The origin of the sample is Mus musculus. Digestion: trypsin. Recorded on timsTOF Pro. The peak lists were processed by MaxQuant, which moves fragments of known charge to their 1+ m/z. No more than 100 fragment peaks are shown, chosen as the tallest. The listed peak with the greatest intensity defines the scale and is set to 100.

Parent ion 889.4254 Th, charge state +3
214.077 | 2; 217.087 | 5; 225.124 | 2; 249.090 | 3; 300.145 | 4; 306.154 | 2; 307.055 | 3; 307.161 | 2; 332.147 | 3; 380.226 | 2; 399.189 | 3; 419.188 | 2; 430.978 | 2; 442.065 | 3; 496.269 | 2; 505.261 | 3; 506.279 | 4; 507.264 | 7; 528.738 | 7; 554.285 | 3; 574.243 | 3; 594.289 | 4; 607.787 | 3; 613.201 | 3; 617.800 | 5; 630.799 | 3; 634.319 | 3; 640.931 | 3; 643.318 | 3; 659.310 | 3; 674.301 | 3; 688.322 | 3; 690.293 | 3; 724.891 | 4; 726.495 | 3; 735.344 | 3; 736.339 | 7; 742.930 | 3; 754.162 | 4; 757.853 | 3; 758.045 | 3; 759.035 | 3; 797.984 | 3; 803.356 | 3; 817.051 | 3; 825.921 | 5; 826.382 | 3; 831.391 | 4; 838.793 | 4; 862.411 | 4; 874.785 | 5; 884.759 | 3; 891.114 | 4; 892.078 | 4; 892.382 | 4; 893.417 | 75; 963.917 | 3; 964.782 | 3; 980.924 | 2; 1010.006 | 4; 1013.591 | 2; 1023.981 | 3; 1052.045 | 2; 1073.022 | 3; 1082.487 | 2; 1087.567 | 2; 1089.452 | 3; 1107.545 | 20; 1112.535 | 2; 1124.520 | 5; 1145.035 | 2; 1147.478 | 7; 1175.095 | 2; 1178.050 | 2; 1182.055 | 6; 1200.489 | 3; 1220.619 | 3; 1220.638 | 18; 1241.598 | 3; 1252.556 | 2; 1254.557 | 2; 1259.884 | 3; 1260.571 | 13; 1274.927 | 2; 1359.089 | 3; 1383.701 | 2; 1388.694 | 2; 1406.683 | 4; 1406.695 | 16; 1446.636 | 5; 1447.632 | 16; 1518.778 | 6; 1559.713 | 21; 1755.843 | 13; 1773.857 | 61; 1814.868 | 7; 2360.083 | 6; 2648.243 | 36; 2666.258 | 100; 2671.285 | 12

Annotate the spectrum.
y2 +MR: 306.154
y4 +SL: 506.279
y6 +ND: 735.344
y8 +GT: 893.417
y9 +K[hydroxyisobutyryl]: 1107.545
y9²⁺: 554.285
y10 +L: 1220.638
y12 +DA: 1406.695
b4: 507.264
b5 +S: 594.289
b9: 1147.478
b9²⁺: 574.243
b10 +I: 1260.571
b10²⁺: 630.799
b12 +DA: 1446.636
b13 +L: 1559.713
b14 +K[hydroxyisobutyryl]: 1773.857
b19²⁺: 1124.520
y12-H2O: 1388.694
b14-H2O: 1755.843
precursor: 2666.258

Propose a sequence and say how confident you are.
{"HQIQSYTC[Carbamidomethyl]EIDALK[hydroxyisobutyryl]GTNDSLMR": "very likely"}

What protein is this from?
Desmin (Des, P31001), residues 325 to 346.

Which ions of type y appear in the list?
y2, y4, y6, y8, y9, y10 and y12.

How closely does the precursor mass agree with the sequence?
+2.5 ppm, based on a calculated m/z of 889.4231.

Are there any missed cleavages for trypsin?
It has none.